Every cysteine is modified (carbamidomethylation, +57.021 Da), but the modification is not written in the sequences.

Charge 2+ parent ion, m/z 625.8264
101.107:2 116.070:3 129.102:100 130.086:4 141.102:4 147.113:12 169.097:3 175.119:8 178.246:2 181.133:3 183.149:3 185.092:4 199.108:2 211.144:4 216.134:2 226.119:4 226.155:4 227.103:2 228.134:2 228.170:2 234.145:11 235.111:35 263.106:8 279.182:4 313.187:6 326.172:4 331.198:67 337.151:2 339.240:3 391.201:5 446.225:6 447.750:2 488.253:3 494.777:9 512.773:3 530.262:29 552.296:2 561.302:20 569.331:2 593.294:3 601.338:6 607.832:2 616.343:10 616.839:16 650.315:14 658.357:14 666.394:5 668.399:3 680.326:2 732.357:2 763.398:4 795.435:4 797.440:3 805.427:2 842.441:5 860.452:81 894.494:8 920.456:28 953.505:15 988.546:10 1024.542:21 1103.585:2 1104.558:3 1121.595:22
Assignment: M[Dioxidation]VKPIGFDPSK, probable
Formula: C56H91N13O17S | Explained intensity: 72% | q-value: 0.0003
Interpreted peaks: 129.102 -> y1-H2O, 860.452 -> y8, 331.198 -> y3, 235.111 -> a2, 530.262 -> PIGFD internal, 920.456 -> b8, 658.357 -> b6, 650.315 -> y6, 147.113 -> y1, 234.145 -> y2, 988.546 -> y9, 494.777 -> y9²⁺, 263.106 -> b2, 601.338 -> b5, 313.187 -> y3-H2O, 446.225 -> y4, 842.441 -> y8-H2O, 391.201 -> b3, 763.398 -> y7, 226.155 -> KP internal, 185.092 -> PS internal, 130.086 -> y1-NH3, 211.144 -> PI internal, 183.149 -> PI-CO internal, 339.240 -> KPI internal, 488.253 -> b4, 593.294 -> y5, 805.427 -> b7, 101.107 -> K immonium, 228.170 -> VK internal, 216.134 -> y2-H2O

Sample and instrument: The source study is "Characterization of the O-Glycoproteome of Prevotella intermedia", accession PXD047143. The sample was taken from Prevotella intermedia ATCC 25611 = DSM 20706. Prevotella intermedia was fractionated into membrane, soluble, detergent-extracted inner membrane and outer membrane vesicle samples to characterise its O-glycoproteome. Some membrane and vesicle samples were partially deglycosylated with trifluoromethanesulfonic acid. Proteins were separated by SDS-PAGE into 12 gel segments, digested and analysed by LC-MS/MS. Recorded for this sample: strain: ATCC 25611. Proteolysis was carried out with trypsin. Instrument of acquisition: Orbitrap Fusion Lumos.